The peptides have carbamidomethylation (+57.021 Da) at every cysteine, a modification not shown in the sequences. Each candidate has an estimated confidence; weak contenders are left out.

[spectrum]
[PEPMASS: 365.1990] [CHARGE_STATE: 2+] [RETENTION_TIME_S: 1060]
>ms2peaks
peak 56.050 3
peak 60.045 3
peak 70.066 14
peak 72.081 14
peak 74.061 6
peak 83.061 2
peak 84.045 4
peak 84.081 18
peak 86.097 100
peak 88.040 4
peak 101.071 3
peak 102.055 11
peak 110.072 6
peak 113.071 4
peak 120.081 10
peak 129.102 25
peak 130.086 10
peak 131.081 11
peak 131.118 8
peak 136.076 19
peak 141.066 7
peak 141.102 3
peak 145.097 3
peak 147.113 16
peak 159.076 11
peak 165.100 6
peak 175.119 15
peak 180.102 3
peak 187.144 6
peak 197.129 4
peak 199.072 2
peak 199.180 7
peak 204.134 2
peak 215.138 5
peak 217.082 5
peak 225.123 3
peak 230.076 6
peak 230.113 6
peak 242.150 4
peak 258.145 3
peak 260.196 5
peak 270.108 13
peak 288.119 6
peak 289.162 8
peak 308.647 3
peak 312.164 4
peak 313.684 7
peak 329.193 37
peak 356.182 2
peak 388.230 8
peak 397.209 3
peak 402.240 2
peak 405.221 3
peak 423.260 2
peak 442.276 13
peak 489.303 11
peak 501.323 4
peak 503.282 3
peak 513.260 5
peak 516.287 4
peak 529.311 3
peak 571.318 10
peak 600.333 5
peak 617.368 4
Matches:
  ASEIPGR 98%
Calculated mass: 728.3817 Da
Mass error: +2.4 ppm
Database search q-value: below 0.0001
Protein's organism: Nasonia vitripennis
Neutral mass: 728.383 Da
Fragment assignments: 60.045 -> immonium S; 70.066 -> immonium P; 84.045 -> immonium E-H2O; 86.097 -> immonium L/I; 102.055 -> immonium E; 131.081 -> a2; 141.066 -> b2-H2O; 159.076 -> b2; 175.119 -> y1; 199.072 -> int. SE-H2O; 217.082 -> int. SE; 270.108 -> b3-H2O; 288.119 -> b3; 312.164 -> y3-NH3; 329.193 -> y3; 397.209 -> int. EIPG; 442.276 -> y4; 571.318 -> y5

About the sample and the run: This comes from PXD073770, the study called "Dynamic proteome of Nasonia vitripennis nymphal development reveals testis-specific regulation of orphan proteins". Organism of origin: Nasonia vitripennis. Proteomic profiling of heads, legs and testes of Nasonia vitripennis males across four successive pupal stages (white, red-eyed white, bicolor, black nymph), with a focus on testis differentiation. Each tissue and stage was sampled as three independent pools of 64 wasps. Enzyme used for proteolysis: trypsin. Acquired on Q Exactive HF.